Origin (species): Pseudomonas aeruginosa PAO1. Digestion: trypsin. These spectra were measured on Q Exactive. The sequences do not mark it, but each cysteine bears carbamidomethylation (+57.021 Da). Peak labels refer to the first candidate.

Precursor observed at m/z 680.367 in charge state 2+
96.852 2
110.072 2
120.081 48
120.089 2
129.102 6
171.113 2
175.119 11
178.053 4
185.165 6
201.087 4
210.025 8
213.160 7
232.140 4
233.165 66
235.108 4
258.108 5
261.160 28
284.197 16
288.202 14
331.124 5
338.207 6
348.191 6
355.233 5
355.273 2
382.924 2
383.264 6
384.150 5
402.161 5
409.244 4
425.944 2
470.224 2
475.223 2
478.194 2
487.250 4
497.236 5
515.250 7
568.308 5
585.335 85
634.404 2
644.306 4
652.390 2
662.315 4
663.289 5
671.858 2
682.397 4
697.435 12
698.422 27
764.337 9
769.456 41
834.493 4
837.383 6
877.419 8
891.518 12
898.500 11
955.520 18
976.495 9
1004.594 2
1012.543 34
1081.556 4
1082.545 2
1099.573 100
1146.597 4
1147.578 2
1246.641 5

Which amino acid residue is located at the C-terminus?
R = arginine.

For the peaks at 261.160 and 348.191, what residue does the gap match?
Taking the difference yields 87.031, in agreement with serine (S), residue mass 87.032.

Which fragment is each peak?
120.081: immonium F, 175.119: y1, 201.087: internal EA, 233.165: a2, 235.108: internal FS, 258.108: internal GEA, 261.160: b2, 288.202: y2, 331.124: internal SGGE, 348.191: b3, 568.308: y5-NH3, 585.335: y5, 644.306: b7-H2O, 662.315: b7, 671.858: precursor-NH3(2+), 698.422: y6, 769.456: y7, 898.500: y8, 955.520: y9, 1012.543: y10, 1081.556: y11-H2O, 1082.545: y11-NH3, 1099.573: y11, 1246.641: y12

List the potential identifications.
LFSGGEALPAELR (prob. 0.99)

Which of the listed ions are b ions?
b2, b3 and b7.

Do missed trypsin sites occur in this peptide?
No site was missed.

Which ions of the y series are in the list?
y1, y2, y5, y6, y7, y8, y9, y10, y11 and y12.